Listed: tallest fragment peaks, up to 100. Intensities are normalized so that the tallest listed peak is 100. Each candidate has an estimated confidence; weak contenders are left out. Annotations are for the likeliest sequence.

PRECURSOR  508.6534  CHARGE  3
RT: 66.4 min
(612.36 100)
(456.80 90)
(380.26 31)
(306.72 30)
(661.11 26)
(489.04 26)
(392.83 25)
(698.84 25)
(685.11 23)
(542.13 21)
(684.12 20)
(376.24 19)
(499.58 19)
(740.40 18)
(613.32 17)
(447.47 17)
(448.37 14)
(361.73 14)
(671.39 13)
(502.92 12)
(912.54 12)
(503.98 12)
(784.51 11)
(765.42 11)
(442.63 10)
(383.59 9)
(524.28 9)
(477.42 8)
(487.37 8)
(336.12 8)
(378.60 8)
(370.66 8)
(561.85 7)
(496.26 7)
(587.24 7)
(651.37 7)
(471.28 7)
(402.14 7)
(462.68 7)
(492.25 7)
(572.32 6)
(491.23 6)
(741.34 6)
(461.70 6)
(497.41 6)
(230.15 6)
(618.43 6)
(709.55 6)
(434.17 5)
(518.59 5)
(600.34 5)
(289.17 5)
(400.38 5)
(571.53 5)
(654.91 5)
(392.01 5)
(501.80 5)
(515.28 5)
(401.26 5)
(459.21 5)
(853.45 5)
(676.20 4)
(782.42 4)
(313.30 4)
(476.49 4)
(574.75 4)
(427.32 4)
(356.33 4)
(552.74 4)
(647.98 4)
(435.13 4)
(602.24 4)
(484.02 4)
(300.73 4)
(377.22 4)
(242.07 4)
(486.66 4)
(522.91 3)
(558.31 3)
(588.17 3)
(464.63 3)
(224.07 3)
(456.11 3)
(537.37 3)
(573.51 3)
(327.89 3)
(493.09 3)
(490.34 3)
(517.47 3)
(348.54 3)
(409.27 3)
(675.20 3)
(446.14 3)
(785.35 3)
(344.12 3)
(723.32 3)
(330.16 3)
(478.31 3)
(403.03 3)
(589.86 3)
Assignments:
- y(2) +NR, 289.17
- y(3) +I, 402.14
- y(4) +L, 515.28
- y(5) +P, 612.36
- y(5)++, 306.72
- y(6) +Q, 740.40
- y(7) +L, 853.45
- b(2) +LK[+229.1629], 471.28
- b(3) +E, 600.34
- b(4) +A, 671.39
- b(5) +L, 784.51
- b(5)++, 392.83
- b(6) +Q, 912.54
- b(6)++, 456.80
- precursor-H2O+++, 502.92
- y(3) isotope, 403.03
- y(5) isotope, 613.32
- y(6) isotope, 741.34
- b(5) isotope, 785.35
Rank 1: LK[+229.1629]EALQPLINR
Estimated confidence: 99%
Elemental formula: C66[13C]4H123N18[15N]O18 | Theoretical neutral mass: 1522.9398 Da | Precursor error: -0.9 ppm | Share of listed intensity explained: 38% | Bonds covered: 8 of 10 | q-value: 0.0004 | Precursor neutral mass: 1522.938 Da | Order taken from the database: L1-K2, N10-R11

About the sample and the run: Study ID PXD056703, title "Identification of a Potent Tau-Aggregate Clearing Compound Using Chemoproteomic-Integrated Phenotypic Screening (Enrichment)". In terms of species, the sample is from Homo sapiens. Conditions of this sample: strain: SH-SY5Y; material: cell lysate; extract: streptavidin enrichment of probe-labelled proteins. The proteins were cleaved with trypsin. Spectra were acquired by CID fragmentation; the instrument was Orbitrap Fusion Lumos. Fragments were measured at unit resolution, so match them within 0.5 m/z.